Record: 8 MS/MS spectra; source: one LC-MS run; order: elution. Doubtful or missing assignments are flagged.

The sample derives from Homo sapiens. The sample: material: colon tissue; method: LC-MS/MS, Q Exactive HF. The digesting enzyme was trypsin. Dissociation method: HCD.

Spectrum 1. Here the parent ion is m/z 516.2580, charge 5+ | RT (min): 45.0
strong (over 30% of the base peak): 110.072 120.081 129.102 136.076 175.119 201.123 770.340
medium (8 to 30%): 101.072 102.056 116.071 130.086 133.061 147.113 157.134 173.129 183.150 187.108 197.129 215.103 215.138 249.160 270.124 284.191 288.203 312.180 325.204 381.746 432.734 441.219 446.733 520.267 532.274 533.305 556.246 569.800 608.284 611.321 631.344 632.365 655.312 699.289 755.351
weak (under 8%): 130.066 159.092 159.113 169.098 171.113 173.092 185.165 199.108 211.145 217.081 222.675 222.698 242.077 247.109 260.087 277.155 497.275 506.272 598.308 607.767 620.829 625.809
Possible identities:
* RKNPVC[+57.0215]HFVTPLDGSVDVDEHR (fairly high)
Formula: C110H173N35O35S
Measured neutral mass: 2576.254 Da
Residues whose order the peaks leave open: R1-C6, T10-V16
Fragment annotation: 175.119 (y1), 312.180 (y2), 441.219 (y3), 556.246 (y4), 655.312 (y5), 770.340 (y6), 608.284 (y16+++), 446.733 (b7++), 520.267 (b8++), 569.800 (b9++), 611.321 (b10-H2O++), 242.077 (internal-DGS-H2O), 260.087 (internal-DGS), 102.056 (imm. E), 110.072 (imm. H), 120.081 (imm. F)

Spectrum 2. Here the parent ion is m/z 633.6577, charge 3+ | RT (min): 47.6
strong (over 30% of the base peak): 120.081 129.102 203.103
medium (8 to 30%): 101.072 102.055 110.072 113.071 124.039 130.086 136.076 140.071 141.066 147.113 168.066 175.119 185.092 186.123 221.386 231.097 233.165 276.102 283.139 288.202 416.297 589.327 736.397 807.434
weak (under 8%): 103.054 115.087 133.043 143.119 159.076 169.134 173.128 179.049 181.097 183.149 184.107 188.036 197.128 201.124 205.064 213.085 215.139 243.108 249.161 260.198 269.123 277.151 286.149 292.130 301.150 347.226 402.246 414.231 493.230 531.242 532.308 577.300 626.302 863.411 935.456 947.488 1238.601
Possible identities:
* TEDGKIYQ[+0.9840]RAFGGQSLK (medium)
* TEDGKIYQR[+0.9840]AFGGQSLK (very low)
Measured neutral mass: 1897.951 Da
Fragment annotation for the leading candidate: 147.113 (y1), 260.198 (y2), 347.226 (y3), 532.308 (y5), 589.327 (y6), 736.397 (y7), 807.434 (y8), 231.097 (b2), 531.242 (b5), 129.102 (y1-H2O), 130.086 (y1-NH3), 213.085 (b2-H2O), 203.103 (a2), 173.128 (internal-SL-CO), 186.123 (internal-GK), 201.124 (internal-SL), 243.108 (internal-GGQ), 286.149 (internal-Q[+0.9840]R), 301.150 (internal-DGK), 101.072 (imm. Q), 102.055 (imm. E), 120.081 (imm. F), 136.076 (imm. Y)

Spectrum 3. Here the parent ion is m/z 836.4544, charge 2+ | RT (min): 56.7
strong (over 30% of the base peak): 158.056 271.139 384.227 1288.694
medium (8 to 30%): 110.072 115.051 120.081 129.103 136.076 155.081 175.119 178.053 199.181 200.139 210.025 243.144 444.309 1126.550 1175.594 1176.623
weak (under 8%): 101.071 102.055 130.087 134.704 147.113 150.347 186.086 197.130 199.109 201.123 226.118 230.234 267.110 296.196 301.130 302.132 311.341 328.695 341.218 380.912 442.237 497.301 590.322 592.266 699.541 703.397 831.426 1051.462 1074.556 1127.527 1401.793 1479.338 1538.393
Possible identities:
* [+43.0058]-NILLTNEQLESARK (high)
Formula: C70H122N22O25
Measured neutral mass: 1670.894 Da
Residues whose order the peaks leave open: N6-Q8, E10-R13
Fragment annotation: 147.113 (y1), 590.322 (y5), 703.397 (y6), 1074.556 (y9), 1175.594 (y10), 1288.694 (y11), 1401.793 (y12), 158.056 (b1), 271.139 (b2), 384.227 (b3), 497.301 (b4), 129.103 (y1-H2O), 130.087 (y1-NH3), 243.144 (a2), 101.071 (imm. Q), 102.055 (imm. E)

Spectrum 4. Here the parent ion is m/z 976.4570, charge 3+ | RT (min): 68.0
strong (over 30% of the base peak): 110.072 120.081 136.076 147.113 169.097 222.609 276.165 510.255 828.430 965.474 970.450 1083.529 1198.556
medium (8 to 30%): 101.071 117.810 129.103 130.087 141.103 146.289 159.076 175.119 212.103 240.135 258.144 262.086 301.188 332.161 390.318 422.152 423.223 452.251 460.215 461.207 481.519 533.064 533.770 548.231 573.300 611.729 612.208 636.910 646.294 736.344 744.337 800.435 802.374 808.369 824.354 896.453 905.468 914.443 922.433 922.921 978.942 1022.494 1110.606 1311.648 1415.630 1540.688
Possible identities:
* STDRLPSAHTC[+57.0215]FNQLDLPAYESFEK at M+1 (medium)
* STDRLPSAHTC[+57.0215]FNQ[+0.9840]LDLPAYESFEK (very low)
Measured neutral mass: 2926.349 Da (M+1 peak)
Fragment annotation for the leading candidate: 147.113 (y1), 423.223 (y3), 510.255 (y4), 970.450 (y8), 1083.529 (y9), 1198.556 (y10), 1311.648 (y11), 460.215 (b4), 573.300 (b5), 828.430 (b8), 965.474 (b9), 533.770 (b10++), 744.337 (b13++), 808.369 (b14++), 922.433 (b16++), 129.103 (y1-H2O), 130.087 (y1-NH3), 258.144 (y2-H2O), 141.103 (internal-PA-CO), 159.076 (internal-SA), 169.097 (internal-PA), 262.086 (internal-TC[+57.0215]), 332.161 (internal-PAY), 422.152 (internal-C[+57.0215]FN), 461.207 (internal-PAYE), 548.231 (internal-PAYES), 101.071 (imm. Q), 110.072 (imm. H), 120.081 (imm. F), 136.076 (imm. Y)

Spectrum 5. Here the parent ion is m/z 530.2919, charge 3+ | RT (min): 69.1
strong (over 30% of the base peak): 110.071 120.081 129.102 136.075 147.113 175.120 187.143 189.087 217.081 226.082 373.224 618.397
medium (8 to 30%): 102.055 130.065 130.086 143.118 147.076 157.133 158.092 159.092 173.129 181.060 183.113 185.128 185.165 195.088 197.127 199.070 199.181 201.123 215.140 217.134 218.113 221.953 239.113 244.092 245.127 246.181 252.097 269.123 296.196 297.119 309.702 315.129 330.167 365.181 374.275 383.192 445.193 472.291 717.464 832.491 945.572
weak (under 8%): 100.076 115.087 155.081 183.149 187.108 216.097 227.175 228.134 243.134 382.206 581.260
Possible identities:
* ENALSELDVPFKVK (fairly high)
* ENALSQ[+0.9840]LDVPFKVK (very low)
Formula: C72H117N17O23
Measured neutral mass: 1587.854 Da
Residues whose order the peaks leave open: E1-N2, L4-E6, P10-F11
Fragment annotation for the leading candidate: 147.113 (y1), 246.181 (y2), 374.275 (y3), 618.397 (y5), 309.702 (y5++), 717.464 (y6), 832.491 (y7), 945.572 (y8), 244.092 (b2), 315.129 (b3), 129.102 (y1-H2O), 130.086 (y1-NH3), 226.082 (b2-H2O), 297.119 (b3-H2O), 102.055 (a1), 216.097 (a2), 330.167 (internal-LSE), 373.224 (internal-PFK), 445.193 (internal-SELD), 472.291 (internal-VPFK), 120.081 (imm. F)

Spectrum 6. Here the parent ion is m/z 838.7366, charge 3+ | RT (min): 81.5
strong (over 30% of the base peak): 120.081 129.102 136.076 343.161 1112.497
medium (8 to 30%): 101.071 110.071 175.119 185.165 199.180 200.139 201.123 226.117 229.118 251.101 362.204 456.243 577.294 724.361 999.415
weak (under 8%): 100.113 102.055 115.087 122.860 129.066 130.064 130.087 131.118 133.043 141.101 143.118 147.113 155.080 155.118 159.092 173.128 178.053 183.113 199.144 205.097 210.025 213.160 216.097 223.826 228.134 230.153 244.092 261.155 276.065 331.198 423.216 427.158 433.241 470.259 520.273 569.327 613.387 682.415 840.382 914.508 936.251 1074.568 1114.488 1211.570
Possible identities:
* VENILLNDGGNYVLC[+57.0215]DFGSATNK at M+1 (medium)
* VENILLNDGGN[+0.9840]YVLC[+57.0215]DFGSATNK (very low)
* VENILLN[+0.9840]DGGNYVLC[+57.0215]DFGSATNK (very low)
Measured neutral mass: 2513.188 Da (M+1 peak)
Fragment annotation for the leading candidate: 147.113 (y1), 261.155 (y2), 362.204 (y3), 433.241 (y4), 520.273 (y5), 577.294 (y6), 724.361 (y7), 999.415 (y9), 1112.497 (y10), 1211.570 (y11), 229.118 (b2), 343.161 (b3), 456.243 (b4), 569.327 (b5), 682.415 (b6), 129.102 (y1-H2O), 130.087 (y1-NH3), 201.123 (a2), 185.165 (internal-VL-CO), 200.139 (internal-NI-CO), 205.097 (internal-FG), 213.160 (internal-VL), 216.097 (internal-TN), 228.134 (internal-NI), 244.092 (internal-EN), 276.065 (internal-C[+57.0215]D), 470.259 (internal-ENIL), 102.055 (imm. E), 120.081 (imm. F), 133.043 (imm. C(cam)), 136.076 (imm. Y)

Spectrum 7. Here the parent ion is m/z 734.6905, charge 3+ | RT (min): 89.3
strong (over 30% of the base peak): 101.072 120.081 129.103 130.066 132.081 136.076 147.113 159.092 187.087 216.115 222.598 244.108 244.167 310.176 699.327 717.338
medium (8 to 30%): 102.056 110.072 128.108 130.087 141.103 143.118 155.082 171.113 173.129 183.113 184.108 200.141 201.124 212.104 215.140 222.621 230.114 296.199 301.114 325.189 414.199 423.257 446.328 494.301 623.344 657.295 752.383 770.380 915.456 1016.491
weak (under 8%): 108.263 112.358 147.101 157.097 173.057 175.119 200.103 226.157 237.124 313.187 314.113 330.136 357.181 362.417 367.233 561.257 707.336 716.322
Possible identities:
* GWGDQLIWTQTYEEALYK at M+1 (fairly high)
Formula: C103H145N23O31
Measured neutral mass: 2201.050 Da (M+1 peak)
Residues whose order the peaks leave open: G1-W2, G3-L6, W8-Q10
Fragment annotation: 147.113 (y1), 310.176 (y2), 423.257 (y3), 494.301 (y4), 623.344 (y5), 752.383 (y6), 915.456 (y7), 1016.491 (y8), 244.108 (b2), 657.295 (b6), 770.380 (b7), 129.103 (y1-H2O), 130.087 (y1-NH3), 707.336 (y11-H2O++), 216.115 (a2), 301.114 (internal-GDQ), 414.199 (internal-GDQL), 101.072 (imm. Q), 102.056 (imm. E), 136.076 (imm. Y), 159.092 (imm. W)

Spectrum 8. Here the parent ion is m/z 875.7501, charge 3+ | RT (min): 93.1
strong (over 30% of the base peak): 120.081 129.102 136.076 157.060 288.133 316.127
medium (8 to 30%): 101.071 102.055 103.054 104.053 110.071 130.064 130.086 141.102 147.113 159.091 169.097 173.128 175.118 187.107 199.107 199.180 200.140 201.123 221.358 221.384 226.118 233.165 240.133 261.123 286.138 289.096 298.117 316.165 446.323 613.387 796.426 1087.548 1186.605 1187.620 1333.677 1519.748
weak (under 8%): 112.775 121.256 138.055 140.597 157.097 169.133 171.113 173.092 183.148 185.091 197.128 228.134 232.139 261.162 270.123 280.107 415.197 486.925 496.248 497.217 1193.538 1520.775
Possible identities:
* EWVSPAFC[+57.0215]QWFVYQATKTYGR at M+1 (fairly high)
Formula: C124H170N30O32S
Measured neutral mass: 2624.228 Da (M+1 peak)
Residues whose order the peaks leave open: E1-W2, S4-Q9, Y13-Q14, A15-K17, T18-Y19
Fragment annotation: 175.118 (y1), 232.139 (y2), 496.248 (y4), 796.426 (y7), 1087.548 (y9), 1186.605 (y10), 1333.677 (y11), 1519.748 (y12), 316.127 (b2), 415.197 (b3), 298.117 (b2-H2O), 102.055 (a1), 288.133 (a2), 141.102 (internal-PA-CO), 157.097 (internal-SP-CO), 169.097 (internal-PA), 173.092 (internal-AT), 185.091 (internal-SP), 187.107 (internal-VS), 289.096 (internal-C[+57.0215]Q), 316.165 (internal-PAF), 101.071 (imm. Q), 120.081 (imm. F), 136.076 (imm. Y), 159.091 (imm. W)